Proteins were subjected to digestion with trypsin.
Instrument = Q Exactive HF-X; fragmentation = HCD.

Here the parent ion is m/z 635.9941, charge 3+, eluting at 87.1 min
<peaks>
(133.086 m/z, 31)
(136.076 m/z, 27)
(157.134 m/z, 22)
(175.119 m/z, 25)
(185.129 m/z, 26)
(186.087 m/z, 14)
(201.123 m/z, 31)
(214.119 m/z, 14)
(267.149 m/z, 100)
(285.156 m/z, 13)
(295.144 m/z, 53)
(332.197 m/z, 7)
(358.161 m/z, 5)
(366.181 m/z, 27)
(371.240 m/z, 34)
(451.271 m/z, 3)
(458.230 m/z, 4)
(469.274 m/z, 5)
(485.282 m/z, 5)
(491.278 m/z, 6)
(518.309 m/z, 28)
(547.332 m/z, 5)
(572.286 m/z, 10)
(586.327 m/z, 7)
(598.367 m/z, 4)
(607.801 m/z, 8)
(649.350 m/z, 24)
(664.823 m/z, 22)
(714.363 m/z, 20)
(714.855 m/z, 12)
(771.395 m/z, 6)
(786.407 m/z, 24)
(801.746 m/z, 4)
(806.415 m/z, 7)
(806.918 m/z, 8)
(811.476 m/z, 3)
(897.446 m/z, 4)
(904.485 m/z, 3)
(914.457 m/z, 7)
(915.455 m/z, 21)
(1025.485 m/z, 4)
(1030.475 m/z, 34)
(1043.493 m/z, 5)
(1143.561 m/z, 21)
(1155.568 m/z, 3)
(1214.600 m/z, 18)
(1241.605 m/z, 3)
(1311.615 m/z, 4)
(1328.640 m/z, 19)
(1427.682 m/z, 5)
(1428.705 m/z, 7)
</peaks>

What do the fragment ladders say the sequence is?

A neutral mass of 1904.960 Da follows from the precursor at m/z 635.9941 with charge 3+.

Here is the y series, read from the C-terminus and starting from water plus a proton (19.018):
y1 175.119: +156.101 = R
y3 371.240: +196.121 = a gap consistent with P + V
y4 518.309: +147.069 = F
y5 649.350: +131.041 = M
y6 786.407: +137.057 = H
y7 915.455: +129.048 = E
y8 1030.475: +115.020 = D
y9 1143.561: +113.086 = L/I
y10 1214.600: +71.039 = A
y11 1328.640: +114.040 = N
Remainder from the last y ion to MH+: 577.33 = a stretch that the mass alone does not identify

The b-ion series, read from the N-terminus, with a start of 1.007 (one proton):
b2 295.144: +294.137 = perhaps F + F
b3 366.181: +71.037 = A

Across the two ladders, b 366.181 to the complement of y 1328.640: 212.15 = a gap consistent with L/I + V

That gives <gap 294.137>A<gap 212.15>NALDEHMF<gap 196.121>R; these steps do not settle the rest. Each L may be isoleucine.

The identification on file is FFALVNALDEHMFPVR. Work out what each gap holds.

FF weighs 294.137, for the gap of 294.137.
LV weighs 212.152, for the gap of 212.15.
PV weighs 196.121, for the gap of 196.121.
Its calculated mass is 1904.961 Da, and the precursor gives 1904.960.

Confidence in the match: 99%
Peak annotations: 175.119 (y1) | 371.240 (y3) | 518.309 (y4) | 649.350 (y5) | 786.407 (y6) | 915.455 (y7) | 458.230 (y7^2+) | 1030.475 (y8) | 1143.561 (y9) | 572.286 (y9^2+) | 1214.600 (y10) | 607.801 (y10^2+) | 1328.640 (y11) | 664.823 (y11^2+) | 714.363 (y12^2+) | 806.415 (y14^2+) | 295.144 (b2) | 366.181 (b3) | 897.446 (y7-H2O) | 1311.615 (y11-NH3) | 267.149 (a2) | 157.134 (int(AL-CO)) | 185.129 (int(AL)) | 186.087 (int(NA)) | 214.119 (int(VN)) | 285.156 (int(VNA)) | 332.197 (int(FAL)) | 358.161 (int(LDE)) | 806.918 (y14^2+ 13C)